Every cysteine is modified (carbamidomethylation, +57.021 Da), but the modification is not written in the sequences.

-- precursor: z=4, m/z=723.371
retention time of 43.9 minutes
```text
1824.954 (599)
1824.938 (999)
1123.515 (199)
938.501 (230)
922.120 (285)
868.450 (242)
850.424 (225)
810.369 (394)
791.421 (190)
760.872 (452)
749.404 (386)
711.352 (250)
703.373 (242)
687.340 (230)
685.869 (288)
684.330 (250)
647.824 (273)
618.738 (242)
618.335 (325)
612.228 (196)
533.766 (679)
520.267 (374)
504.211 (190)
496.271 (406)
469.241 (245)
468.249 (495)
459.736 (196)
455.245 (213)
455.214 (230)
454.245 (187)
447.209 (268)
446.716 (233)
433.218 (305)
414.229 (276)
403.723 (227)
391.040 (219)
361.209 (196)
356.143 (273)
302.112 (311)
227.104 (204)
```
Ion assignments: y5 at 618.335 | y12^2 at 685.869 | y16 at 1824.938 | b6 at 749.404 | b7^2 +W at 468.249 | b8^2 +M at 533.766 | b12^2 at 760.872 | y14-NH3^2 at 791.421 | b7-NH3^2 at 459.736 | internal PEE at 356.143 | internal PEEV at 455.214
Top hit: KQQQVHWMPEEVPLGEDLKDWAVK
Assignment confidence: tentative
Observed mass: 2889.455 Da

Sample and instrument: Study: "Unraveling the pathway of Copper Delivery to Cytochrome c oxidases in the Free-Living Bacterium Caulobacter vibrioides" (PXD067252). The sample was sourced from Caulobacter vibrioides NA1000. The proteins had been digested by trypsin. Measurements were performed with timsTOF Pro as the instrument.